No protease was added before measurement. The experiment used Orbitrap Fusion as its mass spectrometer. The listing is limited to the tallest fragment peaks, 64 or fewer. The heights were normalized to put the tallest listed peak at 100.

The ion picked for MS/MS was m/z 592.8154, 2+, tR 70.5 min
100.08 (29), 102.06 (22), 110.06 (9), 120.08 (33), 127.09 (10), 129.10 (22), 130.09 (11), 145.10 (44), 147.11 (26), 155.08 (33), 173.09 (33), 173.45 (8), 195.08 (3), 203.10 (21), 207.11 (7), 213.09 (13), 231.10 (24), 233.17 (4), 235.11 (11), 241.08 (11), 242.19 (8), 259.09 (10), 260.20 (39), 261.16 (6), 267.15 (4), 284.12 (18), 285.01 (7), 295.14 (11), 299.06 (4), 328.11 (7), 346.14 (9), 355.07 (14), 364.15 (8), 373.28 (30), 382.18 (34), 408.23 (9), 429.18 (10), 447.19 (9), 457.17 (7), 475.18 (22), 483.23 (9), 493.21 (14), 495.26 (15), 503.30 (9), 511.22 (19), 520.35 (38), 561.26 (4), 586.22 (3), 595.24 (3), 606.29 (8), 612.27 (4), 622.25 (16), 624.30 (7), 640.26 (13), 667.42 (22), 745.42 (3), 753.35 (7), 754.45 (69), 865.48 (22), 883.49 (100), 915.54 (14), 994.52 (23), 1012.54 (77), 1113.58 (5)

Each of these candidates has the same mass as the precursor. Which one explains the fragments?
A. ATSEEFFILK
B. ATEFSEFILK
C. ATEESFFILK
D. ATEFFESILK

C, which is ATEESFFILK. Ion matches (b and y): 8 for A, 8 for B, 10 for C and 7 for D.

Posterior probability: 0.99
Explained peaks: 102.06 [imm(E)], 120.08 [imm(F)], 129.10 [y1-H2O], 130.09 [y1-NH3], 145.10 [a2], 147.11 [y1], 155.08 [b2-H2O], 173.09 [b2], 203.10 [internal TE-CO], 207.11 [internal SF-CO], 213.09 [internal TE-H2O], 231.10 [internal TE], 233.17 [internal FI-CO], 235.11 [internal SF], 241.08 [internal EE-H2O], 242.19 [y2-H2O], 259.09 [internal EE], 260.20 [y2], 261.16 [internal FI], 267.15 [internal FF-CO], 284.12 [b3-H2O], 295.14 [internal FF], 346.14 [internal ESF-H2O], 364.15 [internal ESF], 373.28 [y3], 382.18 [internal SFF], 408.23 [internal FFI], 495.26 [internal SFFI], 511.22 [internal ESFF], 520.35 [y4], 667.42 [y5], 754.45 [y6], 865.48 [y7-H2O], 883.49 [y7], 994.52 [y8-H2O], 1012.54 [y8], 1113.58 [y9]